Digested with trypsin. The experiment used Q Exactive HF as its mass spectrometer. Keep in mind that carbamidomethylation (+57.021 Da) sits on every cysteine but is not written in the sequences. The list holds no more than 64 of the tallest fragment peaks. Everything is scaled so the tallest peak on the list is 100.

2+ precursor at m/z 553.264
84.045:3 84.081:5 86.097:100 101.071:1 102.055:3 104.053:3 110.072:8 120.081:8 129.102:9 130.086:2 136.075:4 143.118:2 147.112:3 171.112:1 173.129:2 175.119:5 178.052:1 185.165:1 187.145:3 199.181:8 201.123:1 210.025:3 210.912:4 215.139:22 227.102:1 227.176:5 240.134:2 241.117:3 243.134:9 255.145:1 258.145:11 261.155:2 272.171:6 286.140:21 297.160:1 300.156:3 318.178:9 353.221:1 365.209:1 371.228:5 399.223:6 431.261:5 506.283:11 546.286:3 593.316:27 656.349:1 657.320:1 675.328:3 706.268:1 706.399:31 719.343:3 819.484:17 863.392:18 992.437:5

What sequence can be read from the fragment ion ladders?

Precursor: m/z 553.264; charge: 2+; neutral mass: 1104.513 Da.

y ions read from the C-terminal end; the starting point is water plus a proton (19.018):
y1 147.112: +128.094 = K
y? 261.155: +114.043 = possibly N, or G + G
y? 318.178: +57.023 = G
y? 431.261: +113.083 = L/I
y? 546.286: +115.025 = D
y? 675.328: +129.042 = E
y? 863.392: +188.064 = a gap, perhaps G + M, or S + T
y? 992.437: +129.045 = E
Gap between the last y ion and the whole peptide (MH+): 113.08 = L/I

The b ions, taken from the N-terminus, build up from a proton (1.007):
b2 243.134: +242.127 = a gap, perhaps E + L/I, or K + N
b3 300.156: +57.022 = G

From b 300.156, y 675.328 and the neutral mass: 131.04 = M

Partial sequence: LEGMEDLG<gap 114.043>K. Each L may be isoleucine.

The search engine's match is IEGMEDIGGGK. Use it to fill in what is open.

114.043 = GG (calculated 114.043)
Its calculated mass is 1104.512 Da, and the precursor gives 1104.513.

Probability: 0.99
Explained peaks:
immonium L/I	86.097
a2	215.139
internal DIG	286.140
y9	863.392
y1-H2O	129.102
b2	243.134
y4	318.178
immonium K-NH3	84.081
y10	992.437
y5	431.261
b3	300.156
y1	147.112
y7	675.328
immonium M	104.053
immonium E	102.055
immonium E-H2O	84.045
y6	546.286
internal IG-CO	143.118
y3	261.155
y1-NH3	130.086
internal IG	171.112
y7-H2O	657.320